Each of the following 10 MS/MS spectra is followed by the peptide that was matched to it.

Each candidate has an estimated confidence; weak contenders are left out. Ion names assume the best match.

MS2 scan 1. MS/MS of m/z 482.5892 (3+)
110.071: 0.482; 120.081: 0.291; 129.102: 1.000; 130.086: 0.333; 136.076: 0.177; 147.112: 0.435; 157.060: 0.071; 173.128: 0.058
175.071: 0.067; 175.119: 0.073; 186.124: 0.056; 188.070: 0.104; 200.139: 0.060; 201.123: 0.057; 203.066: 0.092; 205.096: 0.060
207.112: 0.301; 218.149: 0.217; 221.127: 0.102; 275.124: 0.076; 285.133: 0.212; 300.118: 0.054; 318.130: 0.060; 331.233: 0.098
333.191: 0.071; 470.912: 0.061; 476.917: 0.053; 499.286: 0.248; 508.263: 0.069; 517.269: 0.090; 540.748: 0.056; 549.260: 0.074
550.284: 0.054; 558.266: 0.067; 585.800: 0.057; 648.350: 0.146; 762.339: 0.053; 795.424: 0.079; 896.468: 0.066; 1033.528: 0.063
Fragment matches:
129.102  y1-H2O
110.071  imm(H)
147.112  y1
130.086  y1-NH3
120.081  imm(F)
218.149  y2
285.133  internal-FH
648.350  y6
331.233  y3
517.269  y9²⁺
795.424  y7
275.124  internal-HH
549.260  b9-H2O²⁺
508.263  y9-H2O²⁺
558.266  b9²⁺
896.468  y8
1033.528  y9
200.139  y2-H2O
318.130  internal-STE
201.123  y2-NH3
585.800  y10²⁺
300.118  internal-STE-H2O
550.284  b4
476.917  p-NH3³⁺
Match: KFHHTFSTEIAK (prob. 0.99)
Explained intensity: 72%
Source protein: Protein disulfide-isomerase A4 (PDIA4, P13667)
Protein's organism: Homo sapiens
Precursor neutral mass: 1444.746 Da

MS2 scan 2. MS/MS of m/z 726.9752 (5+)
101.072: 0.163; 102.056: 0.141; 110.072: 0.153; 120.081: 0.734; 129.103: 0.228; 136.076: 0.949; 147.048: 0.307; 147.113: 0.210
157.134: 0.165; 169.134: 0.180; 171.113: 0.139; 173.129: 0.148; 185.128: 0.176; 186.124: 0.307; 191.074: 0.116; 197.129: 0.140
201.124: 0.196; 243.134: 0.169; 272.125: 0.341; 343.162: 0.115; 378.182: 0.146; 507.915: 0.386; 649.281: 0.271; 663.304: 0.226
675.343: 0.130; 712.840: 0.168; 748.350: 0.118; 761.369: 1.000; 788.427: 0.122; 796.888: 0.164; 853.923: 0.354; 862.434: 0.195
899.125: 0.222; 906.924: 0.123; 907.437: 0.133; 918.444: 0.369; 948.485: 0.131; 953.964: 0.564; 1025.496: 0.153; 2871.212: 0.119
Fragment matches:
761.369  y13²⁺
136.076  imm(Y)
120.081  imm(F)
507.915  y13³⁺
129.103  y1-H2O
663.304  y11²⁺
147.113  y1
201.124  internal-IS
169.134  internal-PV-CO
185.128  internal-IA
712.840  y12²⁺
157.134  internal-IA-CO
796.888  y14²⁺
101.072  a2
110.072  imm(H)
173.129  internal-IS-CO
378.182  y3
197.129  internal-PV
948.485  y26³⁺
675.343  b7
906.924  y16²⁺
788.427  b8
Match: AGFTAQVIILNHPGQISAGYAPVLDC(cam)HTAHIAC(cam)K (prob. 0.90)
Explained intensity: 59%
Source protein: Elongation factor 1-alpha 1 (EEF1A1, P68104)
Protein's organism: Homo sapiens
Precursor neutral mass: 3629.840 Da

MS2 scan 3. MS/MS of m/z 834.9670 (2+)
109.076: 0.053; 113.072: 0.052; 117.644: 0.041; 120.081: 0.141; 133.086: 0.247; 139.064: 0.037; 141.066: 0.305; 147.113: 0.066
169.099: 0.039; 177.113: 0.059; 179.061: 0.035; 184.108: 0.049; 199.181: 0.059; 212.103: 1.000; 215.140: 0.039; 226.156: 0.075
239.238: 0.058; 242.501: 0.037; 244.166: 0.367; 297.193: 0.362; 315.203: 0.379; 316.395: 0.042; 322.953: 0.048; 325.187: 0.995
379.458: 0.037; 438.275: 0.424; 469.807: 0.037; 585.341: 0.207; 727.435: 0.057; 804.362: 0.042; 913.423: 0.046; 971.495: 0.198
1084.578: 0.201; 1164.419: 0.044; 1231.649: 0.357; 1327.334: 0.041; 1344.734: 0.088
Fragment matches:
212.103  b2
325.187  b3
438.275  b4
315.203  y3
244.166  y2
297.193  a3
1231.649  y11
141.066  b1
585.341  b5
1084.578  y10
971.495  y9
120.081  imm(F)
1344.734  y12
226.156  y2-H2O
147.113  y1
727.435  y7
113.072  a1
184.108  a2
169.099  internal-AP
Match: (carb)-PAIIFIDELDAIAPK (prob. 0.99)
Explained intensity: 84%
Source protein: Transitional endoplasmic reticulum ATPase (VCP, P55072)
Protein's organism: Homo sapiens
Precursor neutral mass: 1667.919 Da

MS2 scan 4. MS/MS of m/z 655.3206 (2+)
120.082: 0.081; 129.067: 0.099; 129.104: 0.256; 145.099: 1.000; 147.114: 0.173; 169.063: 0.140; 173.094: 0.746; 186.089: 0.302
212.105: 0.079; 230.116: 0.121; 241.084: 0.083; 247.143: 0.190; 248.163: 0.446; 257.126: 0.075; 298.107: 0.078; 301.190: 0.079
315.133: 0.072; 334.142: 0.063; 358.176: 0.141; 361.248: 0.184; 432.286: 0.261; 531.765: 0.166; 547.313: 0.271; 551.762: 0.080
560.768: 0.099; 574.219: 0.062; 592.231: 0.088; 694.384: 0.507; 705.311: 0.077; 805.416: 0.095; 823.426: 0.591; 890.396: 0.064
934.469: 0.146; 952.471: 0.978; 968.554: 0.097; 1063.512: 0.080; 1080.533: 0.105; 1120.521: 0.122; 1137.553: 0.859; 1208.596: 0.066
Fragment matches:
145.099  a2
952.471  y8
1137.553  y10
173.094  b2
823.426  y7
694.384  y6
248.163  y2
186.089  internal-GQ
547.313  y5
432.286  y4
129.104  y1-H2O
361.248  y3
147.114  y1
531.765  y9-H2O²⁺
934.469  y8-H2O
358.176  b4
1120.521  y10-NH3
230.116  b3
1080.533  y9
560.768  y10-NH3²⁺
129.067  internal-AG
805.416  y7-H2O
120.082  imm(F)
1063.512  y9-NH3
212.105  b3-H2O
257.126  internal-AGQ
315.133  internal-GQE
1208.596  y11
334.142  internal-FDA
Match: TAGQEEFDAITK (prob. 0.99)
Explained intensity: 89%
Source protein: Ras-related protein Rab-23 (RAB23, Q9ULC3)
Protein's organism: Homo sapiens
Precursor neutral mass: 1308.627 Da

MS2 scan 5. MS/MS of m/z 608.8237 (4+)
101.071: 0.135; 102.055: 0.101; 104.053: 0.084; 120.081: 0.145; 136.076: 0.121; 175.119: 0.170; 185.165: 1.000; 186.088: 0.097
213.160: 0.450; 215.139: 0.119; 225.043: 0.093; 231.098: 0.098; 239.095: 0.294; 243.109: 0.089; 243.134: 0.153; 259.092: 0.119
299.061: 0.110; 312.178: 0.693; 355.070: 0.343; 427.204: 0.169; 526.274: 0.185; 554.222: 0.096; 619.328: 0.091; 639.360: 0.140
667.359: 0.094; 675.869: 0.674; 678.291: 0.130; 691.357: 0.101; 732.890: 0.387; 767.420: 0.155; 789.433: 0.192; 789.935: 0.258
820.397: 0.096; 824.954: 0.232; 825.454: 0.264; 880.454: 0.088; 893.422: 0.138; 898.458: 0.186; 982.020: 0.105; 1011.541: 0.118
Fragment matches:
185.165  a2
675.869  y12²⁺
213.160  b2
732.890  y13²⁺
825.454  y15²⁺ M+1
789.935  y14²⁺ M+1
824.954  y15²⁺
789.433  y14²⁺
243.134  internal-LE
101.071  imm(Q)
215.139  internal-LE-CO
259.092  internal-EE
102.055  imm(E)
231.098  internal-EE-CO
186.088  internal-AN
667.359  y12-NH3²⁺
243.109  internal-NQ
104.053  imm(M)
Match: VLEEANQAINPKLMQLVDHRGG (prob. 0.90)
Explained intensity: 55%
Source protein: Probable ATP-dependent RNA helicase DDX17 (DDX17, Q92841)
Protein's organism: Homo sapiens
Precursor neutral mass: 2431.266 Da

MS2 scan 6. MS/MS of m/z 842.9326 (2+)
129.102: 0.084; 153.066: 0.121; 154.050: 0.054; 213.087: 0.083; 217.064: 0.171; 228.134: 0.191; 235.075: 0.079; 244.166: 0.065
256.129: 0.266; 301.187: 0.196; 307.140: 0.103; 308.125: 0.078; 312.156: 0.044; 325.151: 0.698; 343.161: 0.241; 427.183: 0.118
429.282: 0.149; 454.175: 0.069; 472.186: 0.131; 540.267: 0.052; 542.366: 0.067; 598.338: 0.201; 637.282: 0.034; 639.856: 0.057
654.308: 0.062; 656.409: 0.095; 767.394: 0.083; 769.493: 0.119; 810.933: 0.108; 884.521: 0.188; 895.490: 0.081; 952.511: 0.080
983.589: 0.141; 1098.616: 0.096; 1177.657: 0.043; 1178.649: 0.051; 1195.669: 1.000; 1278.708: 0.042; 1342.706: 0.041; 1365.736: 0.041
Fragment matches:
1195.669  y11
343.161  internal-DLN
598.338  y11²⁺
301.187  y3
228.134  internal-LN
884.521  y8
429.282  y4
983.589  y9
472.186  b4-H2O
769.493  y7
427.183  internal-PDVD
1098.616  y10
656.409  y6
129.102  y1-H2O
213.087  internal-PD
542.366  y5
244.166  y2
654.308  internal-PDVDLN
540.267  internal-PDVDL
1178.649  y11-NH3
312.156  internal-PDV
1177.657  y11-H2O
Match: (carb)-N(deam)ISMPDVDLNLKGPK (prob. 0.99)
Explained intensity: 61%
Source protein: Neuroblast differentiation-associated protein AHNAK (AHNAK, Q09666)
Protein's organism: Homo sapiens
Precursor neutral mass: 1683.851 Da

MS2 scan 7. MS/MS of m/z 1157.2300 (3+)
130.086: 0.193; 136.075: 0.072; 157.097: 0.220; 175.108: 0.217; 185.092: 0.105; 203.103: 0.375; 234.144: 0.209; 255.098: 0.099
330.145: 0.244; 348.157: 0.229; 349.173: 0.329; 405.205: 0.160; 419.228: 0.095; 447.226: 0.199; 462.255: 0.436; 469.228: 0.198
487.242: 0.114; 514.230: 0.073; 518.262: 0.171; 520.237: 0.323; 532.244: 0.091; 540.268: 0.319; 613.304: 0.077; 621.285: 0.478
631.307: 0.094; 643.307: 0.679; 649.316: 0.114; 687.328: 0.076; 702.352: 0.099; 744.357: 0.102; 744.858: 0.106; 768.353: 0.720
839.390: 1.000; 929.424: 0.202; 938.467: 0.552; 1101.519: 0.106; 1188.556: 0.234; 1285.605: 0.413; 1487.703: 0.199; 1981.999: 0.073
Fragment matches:
839.390  y7
768.353  y6
643.307  y11²⁺
938.467  y8
621.285  y5
1285.605  y11
203.103  internal-TT
520.237  y4
330.145  internal-PSY-H2O
1188.556  y10
348.157  internal-PSY
157.097  b2
175.108  internal-TT-CO
447.226  internal-PSYV
1487.703  y13
518.262  internal-PSYVA
405.205  y3
744.858  y13²⁺ M+1
1101.519  y9
185.092  internal-PS
744.357  y13²⁺
419.228  internal-VAFT
136.075  imm(Y)
Match: GVFQQGRVEILANDQGNRTTPSYVAFTDTER (prob. 0.90)
Explained intensity: 71%
Precursor neutral mass: 3468.668 Da

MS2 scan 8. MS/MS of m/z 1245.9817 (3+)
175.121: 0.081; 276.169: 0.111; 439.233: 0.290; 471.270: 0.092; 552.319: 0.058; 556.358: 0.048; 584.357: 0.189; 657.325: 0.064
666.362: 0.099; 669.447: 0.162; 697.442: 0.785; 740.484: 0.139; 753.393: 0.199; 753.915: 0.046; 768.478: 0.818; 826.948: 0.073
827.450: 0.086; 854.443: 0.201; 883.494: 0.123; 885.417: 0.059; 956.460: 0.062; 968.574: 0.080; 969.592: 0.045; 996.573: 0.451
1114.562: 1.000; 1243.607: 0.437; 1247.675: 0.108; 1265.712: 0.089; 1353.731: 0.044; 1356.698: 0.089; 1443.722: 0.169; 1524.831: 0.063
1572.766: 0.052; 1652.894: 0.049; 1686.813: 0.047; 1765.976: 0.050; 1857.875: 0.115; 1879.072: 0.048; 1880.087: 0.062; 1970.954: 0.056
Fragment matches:
1114.562  y9
768.478  b7
697.442  b6
996.573  b9
1243.607  y10
439.233  y3
854.443  y7
753.393  y6
584.357  b5
1443.722  y12
669.447  a6
740.484  a7
883.494  b17²⁺
1857.875  y16
276.169  y2
666.362  y5
471.270  b4
1356.698  y11
1265.712  b12
827.450  b16²⁺ M+1
175.121  y1
968.574  a9
826.948  b16²⁺
1524.831  b15
1880.087  b18 M+1
552.319  y4
1970.954  y17
1572.766  y13
1765.976  b17
1652.894  b16
556.358  a5
1879.072  b18
1686.813  y14
753.915  b15-H2O²⁺
Match: RNSLLIAPMPTASTAQILGNNESIEPYTSNIYTR (prob. 0.99)
Explained intensity: 94%
Source protein: Ribonucleoside-diphosphate reductase large subunit (RRM1, P23921)
Protein's organism: Homo sapiens
Precursor neutral mass: 3734.923 Da

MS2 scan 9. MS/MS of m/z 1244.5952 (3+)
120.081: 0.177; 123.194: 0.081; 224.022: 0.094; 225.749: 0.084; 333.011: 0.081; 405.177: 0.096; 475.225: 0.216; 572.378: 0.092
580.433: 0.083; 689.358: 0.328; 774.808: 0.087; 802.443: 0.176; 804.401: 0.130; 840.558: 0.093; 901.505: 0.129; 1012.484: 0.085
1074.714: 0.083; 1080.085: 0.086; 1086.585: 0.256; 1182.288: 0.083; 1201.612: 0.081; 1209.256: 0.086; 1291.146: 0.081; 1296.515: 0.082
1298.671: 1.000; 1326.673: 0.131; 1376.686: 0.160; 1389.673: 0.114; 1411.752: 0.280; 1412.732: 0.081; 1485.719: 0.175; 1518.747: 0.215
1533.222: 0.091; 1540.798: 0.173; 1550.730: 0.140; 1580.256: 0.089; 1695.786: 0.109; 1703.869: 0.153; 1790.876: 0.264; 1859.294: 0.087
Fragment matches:
1298.671  y12
689.358  y6
1411.752  y13
1790.876  y16
1086.585  y10
475.225  y4
120.081  imm(F)
802.443  y7
1485.719  y28²⁺
1540.798  y14
1376.686  y26²⁺
1703.869  y15
901.505  y8
405.177  internal-FEQ
1201.612  y11
Match: LDFEQEM(ox)ATAASSSSLEKSYELPDGQVITIGNER (prob. 0.90)
Explained intensity: 60%
Precursor neutral mass: 3730.764 Da

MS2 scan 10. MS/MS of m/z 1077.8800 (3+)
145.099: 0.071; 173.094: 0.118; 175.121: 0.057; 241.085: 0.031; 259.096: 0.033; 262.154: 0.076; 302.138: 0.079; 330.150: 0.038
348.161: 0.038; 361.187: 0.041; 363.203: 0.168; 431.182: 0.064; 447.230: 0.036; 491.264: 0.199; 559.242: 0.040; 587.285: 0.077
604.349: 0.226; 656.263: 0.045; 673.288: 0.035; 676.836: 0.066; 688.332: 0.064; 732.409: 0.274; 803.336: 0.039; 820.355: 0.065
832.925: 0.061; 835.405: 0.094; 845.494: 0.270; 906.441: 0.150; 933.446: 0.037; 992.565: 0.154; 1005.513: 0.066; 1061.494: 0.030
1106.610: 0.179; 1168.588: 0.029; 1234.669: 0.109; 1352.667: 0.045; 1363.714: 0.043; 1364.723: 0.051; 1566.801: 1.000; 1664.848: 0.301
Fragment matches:
1566.801  y14
906.441  y8
835.405  y7
587.285  y5
1005.513  y9
676.836  y12²⁺
688.332  y6
175.121  y1
1352.667  y12
361.187  y3
348.161  internal-PSY
330.150  internal-PSY-H2O
447.230  internal-PSYV
1168.588  y10
Match: KNGRVEIIANDQGNRITPSYVAFTPEGER (prob. 0.90)
Explained intensity: 39%
Source protein: Endoplasmic reticulum chaperone BiP (HSPA5, P11021)
Protein's organism: Homo sapiens
Precursor neutral mass: 3230.618 Da

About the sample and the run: Sample species: Homo sapiens. Precursors were fragmented using HCD.